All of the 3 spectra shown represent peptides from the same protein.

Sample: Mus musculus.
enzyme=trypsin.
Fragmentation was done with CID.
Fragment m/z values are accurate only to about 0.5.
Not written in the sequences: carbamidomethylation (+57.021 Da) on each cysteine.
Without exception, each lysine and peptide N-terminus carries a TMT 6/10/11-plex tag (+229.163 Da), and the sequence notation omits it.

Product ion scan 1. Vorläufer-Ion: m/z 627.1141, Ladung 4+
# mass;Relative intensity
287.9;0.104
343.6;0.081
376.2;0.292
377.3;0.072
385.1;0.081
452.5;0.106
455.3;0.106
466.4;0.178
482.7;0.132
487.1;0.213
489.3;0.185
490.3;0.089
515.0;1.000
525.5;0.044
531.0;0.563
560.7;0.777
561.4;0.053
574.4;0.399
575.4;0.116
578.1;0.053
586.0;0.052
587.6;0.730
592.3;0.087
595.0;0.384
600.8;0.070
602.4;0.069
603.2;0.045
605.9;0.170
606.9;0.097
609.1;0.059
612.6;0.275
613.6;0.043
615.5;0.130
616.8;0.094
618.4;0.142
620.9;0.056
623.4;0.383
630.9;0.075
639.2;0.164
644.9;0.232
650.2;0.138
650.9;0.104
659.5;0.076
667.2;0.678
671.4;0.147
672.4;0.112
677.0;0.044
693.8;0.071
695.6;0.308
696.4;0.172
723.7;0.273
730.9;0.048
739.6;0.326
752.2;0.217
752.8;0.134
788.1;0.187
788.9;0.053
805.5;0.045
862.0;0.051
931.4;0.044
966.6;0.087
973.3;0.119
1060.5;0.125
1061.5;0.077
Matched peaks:
515.0  y5 2+
587.6  b8 2+
667.2  y8 2+
531.0  b7 2+
574.4  y3
595.0  y6 2+
623.4  y7 2+
739.6  b11 2+
376.2  y1
612.6  y12 3+
723.7  y9 2+
788.1  y10 2+ or b12 2+
466.4  y4 2+ or b6 2+
671.4  b4
1060.5  b7
575.4  y3 M+1
287.9  y3 2+
1061.5  b7 M+1
659.5  b10 2+
630.9  b9 2+
377.3  y1 M+1
Likeliest peptide: LTINPYEISGCPKPTK, near certain

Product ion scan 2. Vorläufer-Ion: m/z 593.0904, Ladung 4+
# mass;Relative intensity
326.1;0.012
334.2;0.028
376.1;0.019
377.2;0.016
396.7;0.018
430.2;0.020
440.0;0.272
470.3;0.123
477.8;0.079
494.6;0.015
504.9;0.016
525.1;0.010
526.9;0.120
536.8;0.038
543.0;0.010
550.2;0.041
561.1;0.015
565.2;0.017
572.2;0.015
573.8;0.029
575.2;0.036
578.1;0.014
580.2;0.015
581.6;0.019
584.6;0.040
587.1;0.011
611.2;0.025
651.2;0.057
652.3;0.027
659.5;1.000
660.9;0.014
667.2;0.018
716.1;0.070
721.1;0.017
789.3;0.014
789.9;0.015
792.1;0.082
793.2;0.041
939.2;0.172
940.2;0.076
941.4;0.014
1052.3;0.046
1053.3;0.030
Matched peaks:
659.5  y9 2+
440.0  y9 3+
939.2  b6
470.3  b6 2+
526.9  y11 3+ or b7 2+
792.1  b5
477.8  y10 3+
940.2  b6 M+1
716.1  y10 2+
651.2  y5
1052.3  b7
550.2  y12 3+
793.2  b5 M+1
575.2  b8 2+
1053.3  b7 M+1
652.3  y5 M+1
Likeliest peptide: NFDDAFLPVLKPHLER, near certain

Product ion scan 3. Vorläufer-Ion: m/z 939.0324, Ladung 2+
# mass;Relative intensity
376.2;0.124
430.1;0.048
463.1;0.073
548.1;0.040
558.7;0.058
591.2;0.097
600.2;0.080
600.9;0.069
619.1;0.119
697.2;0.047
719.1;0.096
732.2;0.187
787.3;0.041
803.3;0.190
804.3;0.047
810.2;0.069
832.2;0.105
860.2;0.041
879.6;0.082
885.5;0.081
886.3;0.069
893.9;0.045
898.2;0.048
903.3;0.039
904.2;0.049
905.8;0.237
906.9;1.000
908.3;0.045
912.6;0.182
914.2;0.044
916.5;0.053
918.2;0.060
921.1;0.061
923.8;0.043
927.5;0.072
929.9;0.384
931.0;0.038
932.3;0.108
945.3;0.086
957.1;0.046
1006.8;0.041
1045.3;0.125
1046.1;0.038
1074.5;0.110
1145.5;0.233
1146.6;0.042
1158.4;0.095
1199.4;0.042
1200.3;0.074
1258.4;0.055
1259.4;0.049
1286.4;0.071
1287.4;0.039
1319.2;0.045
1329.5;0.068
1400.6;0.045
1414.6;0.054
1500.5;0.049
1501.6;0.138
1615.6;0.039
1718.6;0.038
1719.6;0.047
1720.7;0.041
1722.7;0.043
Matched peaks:
929.9  precursor-H2O 2+
1145.5  y8
803.3  b6
732.2  b5
1501.6  b12
1045.3  b8
376.2  y1
619.1  b4
1074.5  y7
932.3  b7
832.2  y5
591.2  y3
719.1  y4
1158.4  b9
945.3  y6
463.1  y2
927.5  y6-H2O
1286.4  b10
1329.5  y10
1414.6  b11
904.2  a7
804.3  b6 M+1
1400.6  y11
914.2  b7-H2O
1146.6  y8 M+1
548.1  b3
1287.4  b10 M+1
Likeliest peptide: SCAAIAELLQQSK, near certain

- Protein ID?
  Proteasome activator complex subunit 4 (Psme4, Q5SSW2).